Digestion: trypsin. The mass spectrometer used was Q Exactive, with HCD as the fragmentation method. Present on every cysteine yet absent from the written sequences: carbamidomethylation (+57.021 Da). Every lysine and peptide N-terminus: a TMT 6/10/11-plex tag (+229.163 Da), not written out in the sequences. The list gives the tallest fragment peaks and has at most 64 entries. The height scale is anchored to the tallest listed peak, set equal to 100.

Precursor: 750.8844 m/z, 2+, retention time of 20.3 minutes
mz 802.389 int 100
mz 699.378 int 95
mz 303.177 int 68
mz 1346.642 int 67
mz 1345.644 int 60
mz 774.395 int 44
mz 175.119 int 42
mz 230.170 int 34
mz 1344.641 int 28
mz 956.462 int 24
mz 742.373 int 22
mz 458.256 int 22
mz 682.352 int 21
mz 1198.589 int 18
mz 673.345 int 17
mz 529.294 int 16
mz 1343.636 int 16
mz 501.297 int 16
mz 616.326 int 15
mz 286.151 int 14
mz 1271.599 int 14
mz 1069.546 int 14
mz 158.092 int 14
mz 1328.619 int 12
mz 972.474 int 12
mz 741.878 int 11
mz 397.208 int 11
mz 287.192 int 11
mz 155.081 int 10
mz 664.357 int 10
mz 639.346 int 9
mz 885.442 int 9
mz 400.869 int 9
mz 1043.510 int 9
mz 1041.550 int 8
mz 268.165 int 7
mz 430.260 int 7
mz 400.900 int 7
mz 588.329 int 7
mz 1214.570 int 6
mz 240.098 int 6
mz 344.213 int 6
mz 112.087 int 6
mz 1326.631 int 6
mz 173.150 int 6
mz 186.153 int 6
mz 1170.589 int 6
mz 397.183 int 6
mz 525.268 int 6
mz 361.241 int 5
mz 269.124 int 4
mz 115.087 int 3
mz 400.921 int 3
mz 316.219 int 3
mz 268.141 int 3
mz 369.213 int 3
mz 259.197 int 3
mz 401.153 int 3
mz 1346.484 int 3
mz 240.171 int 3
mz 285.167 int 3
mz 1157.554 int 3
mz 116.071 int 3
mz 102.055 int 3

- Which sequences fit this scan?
  GGNASGEPGLEQR
Chance of being right: 0.99

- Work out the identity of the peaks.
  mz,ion
802.39,b7
699.38,y6
303.18,y2
774.40,a7
175.12,y1
230.17,whole tag
956.46,b9
742.37,precursor-NH3++
458.26,b3
682.35,y6-NH3
1198.59,b11
673.35,b6
529.29,b4
501.30,a4
616.33,b5
286.15,y2-NH3
1069.55,b10
158.09,y1-NH3
972.47,y9
741.88,precursor-H2O++
397.21,internal EPGL
287.19,b1
155.08,internal PG
885.44,y8
1043.51,y10
1041.55,a10
268.17,internal PGL
430.26,a3
588.33,a5
1214.57,y12
344.21,b2
112.09,immonium R-NH3
1170.59,a11
525.27,internal PGLEQ
316.22,a2
259.20,a1
285.17,y2-H2O
1157.55,y11
102.06,immonium E

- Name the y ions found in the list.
  y1, y2, y6, y8, y9, y10, y11 and y12.

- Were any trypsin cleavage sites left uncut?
  Missed cleavages: none.

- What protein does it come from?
  Lysine-specific demethylase (Kdm3b, A0A8I5ZXX2), residues 327 to 339.

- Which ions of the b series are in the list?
  b1, b2, b3, b4, b5, b6, b7, b9, b10 and b11.